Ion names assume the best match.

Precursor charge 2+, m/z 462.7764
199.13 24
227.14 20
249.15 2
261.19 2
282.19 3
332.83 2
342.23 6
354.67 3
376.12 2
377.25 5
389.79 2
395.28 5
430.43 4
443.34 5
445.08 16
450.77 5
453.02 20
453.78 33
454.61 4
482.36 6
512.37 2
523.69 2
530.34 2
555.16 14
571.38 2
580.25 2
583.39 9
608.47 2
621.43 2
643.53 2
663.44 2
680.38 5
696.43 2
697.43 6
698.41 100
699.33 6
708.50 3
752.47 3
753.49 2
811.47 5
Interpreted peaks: 199.13: a2 | 227.14: b2 | 282.19: y2 | 342.23: b3 | 377.25: y3-H2O | 395.28: y3 | 443.34: b4 | 453.78: parent-H2O 2+ | 482.36: y4 | 512.37: b5-H2O | 530.34: b5 | 583.39: y5 | 643.53: b6 | 680.38: y6-H2O | 698.41: y6 | 699.33: y6 13C | 811.47: y7
Possible peptides:
* IIDTSLTR[+6.0201] (near certain, 99%)
PTMs: a heavy SILAC label on R8
Elemental formula: C33[13C]6H71N11O14
Theoretical neutral mass: 923.5383 Da
Error: -0.1 ppm
Matched intensity: 69%
Bond coverage: 6 of 7
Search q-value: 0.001
Protein: Peptidyl-prolyl cis-trans isomerase FKBP11 (FKBP11, Q9NYL4)
Organism: Homo sapiens
Measured neutral mass: 923.538 Da
Order not shown by the fragments: T7-R8

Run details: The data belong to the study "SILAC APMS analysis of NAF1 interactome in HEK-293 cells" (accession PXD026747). The biological source of the sample is Homo sapiens. Recorded for this sample: strain: Flp-In T-REx 293; material: cells; time: 3 h induction. Digestion protease: trypsin. Analysis was carried out on LTQ Orbitrap Elite. Fragment tolerance: 0.5 m/z.